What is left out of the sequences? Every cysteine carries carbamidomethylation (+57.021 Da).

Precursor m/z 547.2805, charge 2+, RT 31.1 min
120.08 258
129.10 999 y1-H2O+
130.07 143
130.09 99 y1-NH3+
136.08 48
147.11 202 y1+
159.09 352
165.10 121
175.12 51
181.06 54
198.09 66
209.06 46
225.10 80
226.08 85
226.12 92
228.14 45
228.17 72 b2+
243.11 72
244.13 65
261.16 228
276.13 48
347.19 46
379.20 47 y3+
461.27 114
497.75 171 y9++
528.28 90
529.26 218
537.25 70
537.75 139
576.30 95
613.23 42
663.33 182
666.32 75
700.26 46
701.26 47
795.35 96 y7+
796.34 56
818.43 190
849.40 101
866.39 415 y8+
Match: VKAEGTEMTK
Estimated probability: 0.99
Could also be: none close
Chemical formula: C45H80N12O17S
Precursor error: -1.9 ppm
Matched intensity: 38%
Backbone bonds with an ion: 5 of 9
Measured neutral mass: 1092.546 Da
Cleavage: one end was not made by the enzyme

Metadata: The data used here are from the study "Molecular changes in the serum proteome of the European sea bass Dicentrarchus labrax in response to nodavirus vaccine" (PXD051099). The biological material was derived from Dicentrarchus labrax. Digestion was done with trypsin. The data come from Orbitrap Exploris 480.